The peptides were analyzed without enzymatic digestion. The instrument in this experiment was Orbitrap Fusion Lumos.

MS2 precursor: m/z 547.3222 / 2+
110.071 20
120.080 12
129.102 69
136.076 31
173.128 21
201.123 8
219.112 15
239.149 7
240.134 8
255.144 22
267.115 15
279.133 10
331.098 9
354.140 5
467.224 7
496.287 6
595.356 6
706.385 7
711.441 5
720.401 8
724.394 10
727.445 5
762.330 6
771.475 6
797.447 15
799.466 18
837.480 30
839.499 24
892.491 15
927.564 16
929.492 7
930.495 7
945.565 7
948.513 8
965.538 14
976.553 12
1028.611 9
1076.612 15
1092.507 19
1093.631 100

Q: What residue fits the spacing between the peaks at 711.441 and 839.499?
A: Observed 128.058, residue mass 128.059, matched to glutamine (Q).

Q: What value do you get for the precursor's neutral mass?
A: Neutral mass = 2 × (m/z − 1.00728) = 1092.630 Da.

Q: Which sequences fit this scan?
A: KQIEVLQHV (very strong, 99%)

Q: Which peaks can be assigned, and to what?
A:
110.071	Imm-H
239.149	b2-H2O
240.134	b2-NH3
255.144	y2
496.287	y4
595.356	y5
706.385	y6-H2O
711.441	b6
724.394	y6
837.480	y7
839.499	b7
948.513	y8-NH3
965.538	y8
976.553	b8
1093.631	parent

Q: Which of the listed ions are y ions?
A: y2, y4, y5, y6, y7 and y8.

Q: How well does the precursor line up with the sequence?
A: Theoretical m/z 547.3218; mass error +0.6 ppm.

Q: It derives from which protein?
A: Pleckstrin homology domain-containing family M member 2 (PLEKHM2, Q8IWE5, Homo sapiens), residues 78 to 86.

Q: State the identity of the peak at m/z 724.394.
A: The peak at m/z 724.394 comes from y6, that is, the last 6 residues (EVLQHV), charge 1+.